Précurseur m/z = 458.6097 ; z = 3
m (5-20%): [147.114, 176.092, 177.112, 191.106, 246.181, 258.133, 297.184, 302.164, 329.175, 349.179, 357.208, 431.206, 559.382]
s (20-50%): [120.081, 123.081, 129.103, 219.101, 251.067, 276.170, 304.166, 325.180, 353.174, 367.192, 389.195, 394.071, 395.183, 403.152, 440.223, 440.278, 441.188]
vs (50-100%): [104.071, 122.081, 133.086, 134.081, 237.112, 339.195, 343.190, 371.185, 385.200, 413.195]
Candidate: (+57.02)-VFIGNLNTLVVK - 35%
Precursor neutral mass: 1372.807 Da
Fragment matches:
F immonium 120.081
a1 129.103
y1 147.114
y2 246.181
a2 276.170
b2 304.166
y5 559.382

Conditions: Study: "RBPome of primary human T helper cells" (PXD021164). The analysed material came from Homo sapiens. Sample conditions: material: induced regulatory CD4+ T cells; treatment: UV crosslinking; extract: oligo-dT RNA interactome capture eluate, RNase treated. Proteolytic enzyme: trypsin. Mass spectrometer: Q Exactive HF. Fragmentation method: HCD.